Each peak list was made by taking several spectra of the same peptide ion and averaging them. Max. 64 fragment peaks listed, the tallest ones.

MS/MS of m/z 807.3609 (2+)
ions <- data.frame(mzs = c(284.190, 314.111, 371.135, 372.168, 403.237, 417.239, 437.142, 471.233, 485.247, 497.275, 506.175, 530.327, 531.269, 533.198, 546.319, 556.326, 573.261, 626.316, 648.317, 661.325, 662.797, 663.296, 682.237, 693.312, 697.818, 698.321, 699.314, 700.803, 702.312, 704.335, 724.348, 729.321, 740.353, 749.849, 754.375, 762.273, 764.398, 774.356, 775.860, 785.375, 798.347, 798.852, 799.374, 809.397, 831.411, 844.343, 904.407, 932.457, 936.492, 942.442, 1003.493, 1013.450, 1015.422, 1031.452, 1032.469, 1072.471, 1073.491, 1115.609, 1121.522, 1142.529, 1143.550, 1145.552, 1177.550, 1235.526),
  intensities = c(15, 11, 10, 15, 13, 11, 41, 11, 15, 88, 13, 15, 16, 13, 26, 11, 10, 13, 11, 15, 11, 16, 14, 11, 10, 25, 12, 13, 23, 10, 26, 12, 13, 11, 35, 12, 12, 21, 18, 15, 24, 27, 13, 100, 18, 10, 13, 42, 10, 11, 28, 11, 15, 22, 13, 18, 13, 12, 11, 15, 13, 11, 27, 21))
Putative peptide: MSAM(+15.99)SSATDN(+0.98)AIELR 98%
Molecular formula: C63H108N18O27S2
Calculated monoisotopic mass: 1612.7073 Da
Explained intensity: 27%
Source protein: ATP synthase subunit gamma, chloroplastic (P0C1M0)
Protein positions: 314-328
Identified fragments:
* 417.239 = y(3)
* 530.327 = y(4)
* 831.411 = y(7)
* 932.457 = y(8)
* 1003.493 = y(9)
* 1177.550 = y(11)
* 662.797 = y(12)^2
* 698.321 = y(13)^2
* 437.142 = b(4)
* 682.237 = b(7)
* 1073.491 = y(10)-NH3
* 506.175 = b(5)-H2O
* 798.347 = prec-H2O^2
* 798.852 = prec-NH3^2
* 663.296 = y(12)^2 isotope

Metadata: The sample is from Zea mays. Fragmentation = CID.